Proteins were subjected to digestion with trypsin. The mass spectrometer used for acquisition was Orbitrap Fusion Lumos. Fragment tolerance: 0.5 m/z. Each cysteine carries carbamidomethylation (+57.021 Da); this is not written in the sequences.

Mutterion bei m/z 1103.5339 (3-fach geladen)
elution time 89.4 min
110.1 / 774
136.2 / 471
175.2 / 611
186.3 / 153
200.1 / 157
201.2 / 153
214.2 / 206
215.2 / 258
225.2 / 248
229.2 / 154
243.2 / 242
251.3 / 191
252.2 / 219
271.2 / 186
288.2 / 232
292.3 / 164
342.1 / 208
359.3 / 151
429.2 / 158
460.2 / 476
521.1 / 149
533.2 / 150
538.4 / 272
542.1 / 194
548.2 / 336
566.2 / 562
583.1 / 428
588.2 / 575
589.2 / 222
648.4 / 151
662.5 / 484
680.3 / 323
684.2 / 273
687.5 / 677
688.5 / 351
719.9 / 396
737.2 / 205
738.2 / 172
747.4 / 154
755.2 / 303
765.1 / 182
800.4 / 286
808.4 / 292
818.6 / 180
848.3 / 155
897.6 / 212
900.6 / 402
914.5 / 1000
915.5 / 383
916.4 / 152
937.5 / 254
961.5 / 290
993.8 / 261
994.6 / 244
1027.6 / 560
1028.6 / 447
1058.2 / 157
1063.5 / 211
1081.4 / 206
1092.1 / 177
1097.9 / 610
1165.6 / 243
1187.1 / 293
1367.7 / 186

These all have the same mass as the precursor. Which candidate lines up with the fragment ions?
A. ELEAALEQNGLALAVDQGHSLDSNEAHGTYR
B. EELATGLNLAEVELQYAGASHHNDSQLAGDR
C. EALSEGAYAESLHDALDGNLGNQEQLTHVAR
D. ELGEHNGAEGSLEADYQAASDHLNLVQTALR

D, that is, ELGEHNGAEGSLEADYQAASDHLNLVQTALR. Matched b and y ions by option: 2 for A, 1 for B, 9 for C and 27 for D.

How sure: 99%
Ions assigned:
mz,ion
175.2,y1+
288.2,y2+
359.3,y3+
460.2,y4+
588.2,y5+
687.5,y6+
800.4,y7+
914.5,y8+
1027.6,y9+
719.9,y13++
900.6,y16++
993.8,y18++
1058.2,y19++
243.2,b2+
429.2,b4+
566.2,b5+
680.3,b6+
737.2,b7+
808.4,b8+
937.5,b9+
1081.4,b11+
662.5,b13++
755.2,b15++
271.2,y2-NH3+
342.1,y3-NH3+
897.6,y8-NH3+
225.2,b2-H2O+
548.2,b5-H2O+
1063.5,b11-H2O+
215.2,a2+ or b4++
110.1,H immonium
136.2,Y immonium
589.2,y5+ iso1
688.5,y6+ iso1
915.5,y8+ iso1
1028.6,y9+ iso1